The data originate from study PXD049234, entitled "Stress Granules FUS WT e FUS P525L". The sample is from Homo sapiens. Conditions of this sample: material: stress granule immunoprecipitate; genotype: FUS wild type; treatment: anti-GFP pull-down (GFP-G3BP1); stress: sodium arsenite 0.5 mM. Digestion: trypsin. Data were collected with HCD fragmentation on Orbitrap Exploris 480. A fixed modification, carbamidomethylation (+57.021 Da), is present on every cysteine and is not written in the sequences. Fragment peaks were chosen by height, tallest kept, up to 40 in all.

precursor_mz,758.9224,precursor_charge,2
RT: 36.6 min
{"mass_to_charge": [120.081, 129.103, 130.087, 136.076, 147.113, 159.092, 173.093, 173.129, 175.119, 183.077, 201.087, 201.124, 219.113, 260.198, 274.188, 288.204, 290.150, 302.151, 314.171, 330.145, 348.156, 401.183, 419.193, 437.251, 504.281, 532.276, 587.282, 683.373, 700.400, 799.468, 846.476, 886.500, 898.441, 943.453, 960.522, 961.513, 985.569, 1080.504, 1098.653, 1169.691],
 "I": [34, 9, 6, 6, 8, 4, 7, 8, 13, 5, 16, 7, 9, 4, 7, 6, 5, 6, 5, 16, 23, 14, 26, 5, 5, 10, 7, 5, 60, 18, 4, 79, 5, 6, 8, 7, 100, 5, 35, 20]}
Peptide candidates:
  EAFAIVSVPVSEIR (about even, 50%)
  EAFAIVSVPLSEVR (about even, 40%)
Another sequence also explains some of the peaks.
Measured neutral mass: 1515.830 Da
Peak assignments, taking the likeliest candidate: 120.081 imm(F), 173.093 a2, 175.119 y1, 183.077 b2-H2O, 201.087 b2, 219.113 int(AF), 288.204 y2, 290.150 int(AFA), 330.145 b3-H2O, 348.156 b3, 401.183 b4-H2O, 419.193 b4, 504.281 y4, 532.276 b5, 683.373 y6-NH3, 700.400 y6, 799.468 y7, 886.500 y8, 985.569 y9, 1098.653 y10, 1169.691 y11